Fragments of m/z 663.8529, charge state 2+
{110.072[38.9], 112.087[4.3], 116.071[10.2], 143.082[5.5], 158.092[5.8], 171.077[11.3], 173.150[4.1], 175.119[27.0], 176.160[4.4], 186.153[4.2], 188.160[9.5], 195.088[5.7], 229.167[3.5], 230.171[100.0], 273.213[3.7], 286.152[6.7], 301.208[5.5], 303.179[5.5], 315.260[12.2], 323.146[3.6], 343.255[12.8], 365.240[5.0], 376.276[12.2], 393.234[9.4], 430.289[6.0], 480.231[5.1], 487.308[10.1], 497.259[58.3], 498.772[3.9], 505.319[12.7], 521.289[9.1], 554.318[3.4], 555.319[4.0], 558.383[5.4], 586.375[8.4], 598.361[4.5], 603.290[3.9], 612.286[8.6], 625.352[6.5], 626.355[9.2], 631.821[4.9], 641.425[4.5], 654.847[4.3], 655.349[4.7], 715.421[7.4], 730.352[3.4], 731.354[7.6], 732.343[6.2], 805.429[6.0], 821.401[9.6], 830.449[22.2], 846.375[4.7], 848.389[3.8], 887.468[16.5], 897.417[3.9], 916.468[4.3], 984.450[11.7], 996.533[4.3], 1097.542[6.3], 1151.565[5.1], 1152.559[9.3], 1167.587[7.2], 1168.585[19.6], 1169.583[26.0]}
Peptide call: (tmt)-LSGVEDGHQR - 99%
Modifications: a TMT 6/10/11-plex tag on the N-terminus
Elemental formula: C52[13C]4H92N17[15N]O19
Matched intensity: 59%
Precursor neutral mass: 1325.691 Da
Stretches of unproven order: none
Labelled peaks: 110.07: imm. H; 112.09: imm. R-NH3; 158.09: y1-NH3; 175.12: y1; 195.09: int. GH; 230.17: cleaved tag; 286.15: y2-NH3; 303.18: y2; 315.26: a1; 323.15: int. GHQ; 343.26: b1; 430.29: b2; 480.23: y4-NH3; 487.31: b3; 497.26: y4; 558.38: a4; 586.38: b4; 612.29: y5; 654.85: precursor-H2O(2+); 655.35: precursor-H2O(2+) 13C; 715.42: b5; 830.45: b6; 887.47: b7; 897.42: y8; 984.45: y9

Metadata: In terms of species, the sample is from Homo sapiens. Sample conditions: run type: fraction series; material: synovial tissue; mixed groups: rheumatoid arthritis pools and osteoarthritis pools; extract: high pH reversed-phase peptide fraction. Proteolysis was carried out with trypsin. The peptide ions were fragmented by HCD; the mass spectrometer was Q Exactive.